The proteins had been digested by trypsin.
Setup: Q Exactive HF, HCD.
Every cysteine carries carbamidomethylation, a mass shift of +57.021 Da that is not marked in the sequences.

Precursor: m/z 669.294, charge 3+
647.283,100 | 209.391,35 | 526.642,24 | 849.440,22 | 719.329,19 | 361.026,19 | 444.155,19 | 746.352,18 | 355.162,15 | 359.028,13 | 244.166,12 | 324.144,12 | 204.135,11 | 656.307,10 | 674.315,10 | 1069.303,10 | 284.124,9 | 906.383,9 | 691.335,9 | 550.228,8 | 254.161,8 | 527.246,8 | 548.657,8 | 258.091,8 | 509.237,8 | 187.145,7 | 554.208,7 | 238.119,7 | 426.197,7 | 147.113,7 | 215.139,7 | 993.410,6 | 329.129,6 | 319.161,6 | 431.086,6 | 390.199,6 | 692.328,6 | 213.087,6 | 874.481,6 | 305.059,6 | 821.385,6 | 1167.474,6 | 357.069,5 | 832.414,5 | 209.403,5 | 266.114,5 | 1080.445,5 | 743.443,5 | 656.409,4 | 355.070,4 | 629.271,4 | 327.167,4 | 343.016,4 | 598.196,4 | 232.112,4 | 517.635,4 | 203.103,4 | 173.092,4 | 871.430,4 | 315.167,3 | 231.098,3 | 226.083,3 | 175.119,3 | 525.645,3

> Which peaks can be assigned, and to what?
y1 147.11; y2 204.14; y3 319.16; y4 390.20; y5 550.23; y6 647.28; y6^2 324.14; y7 746.35; y8 906.38; y9 993.41; y10 1080.45; y11 1167.47; b2 231.10; b7 692.33; y6-H2O 629.27; b2-H2O 213.09; b3-H2O 284.12; b4-H2O 355.16; b5-H2O 426.20; b6-H2O 527.25; b7-H2O 674.32; b8-H2O 821.39; a2 203.10; TA internal 173.09; PC internal 258.09; TAAA internal 315.17; PCA internal 329.13; PCAD internal 444.16

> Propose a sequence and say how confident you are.
ETAAATFFSSSCVPCADGK, probability 0.99